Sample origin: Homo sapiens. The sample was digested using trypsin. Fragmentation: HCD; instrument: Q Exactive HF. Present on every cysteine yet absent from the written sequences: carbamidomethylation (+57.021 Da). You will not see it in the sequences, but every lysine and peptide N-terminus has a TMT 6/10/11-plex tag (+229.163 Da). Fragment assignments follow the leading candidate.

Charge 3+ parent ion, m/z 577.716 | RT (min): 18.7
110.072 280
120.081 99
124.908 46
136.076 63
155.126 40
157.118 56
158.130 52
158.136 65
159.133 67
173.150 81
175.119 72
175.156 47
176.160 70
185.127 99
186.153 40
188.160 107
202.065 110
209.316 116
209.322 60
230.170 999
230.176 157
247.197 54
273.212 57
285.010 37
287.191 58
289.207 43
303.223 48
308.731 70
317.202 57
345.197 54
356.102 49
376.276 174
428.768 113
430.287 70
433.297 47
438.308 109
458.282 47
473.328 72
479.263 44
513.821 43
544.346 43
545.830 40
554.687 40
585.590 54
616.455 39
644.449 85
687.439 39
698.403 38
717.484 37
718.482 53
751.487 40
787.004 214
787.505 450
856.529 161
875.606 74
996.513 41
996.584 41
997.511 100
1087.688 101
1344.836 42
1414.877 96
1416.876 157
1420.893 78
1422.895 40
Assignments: y1 = 376.276 | y4 = 875.606 | y4++ = 438.308 | y6 = 1087.688 | y6++ = 544.346 | b1 = 287.191 | b2 = 644.449 | b4 = 856.529 | b4++ = 428.768 | a2 = 616.455 | tag ion = 230.170
Proposed peptides:
#1 GKPDAAKK: 90%
PTMs: only the fixed ones
Molecular formula: C67[13C]16H143N15[15N]4O19
Calculated mass: 1730.1226 Da
Explained intensity: 32%
Bonds covered: 4 of 7
Protein match: High mobility group protein B1 (HMGB1, P09429)
Protein's organism: Homo sapiens
Order not shown by the fragments: P3-D4, A5-K7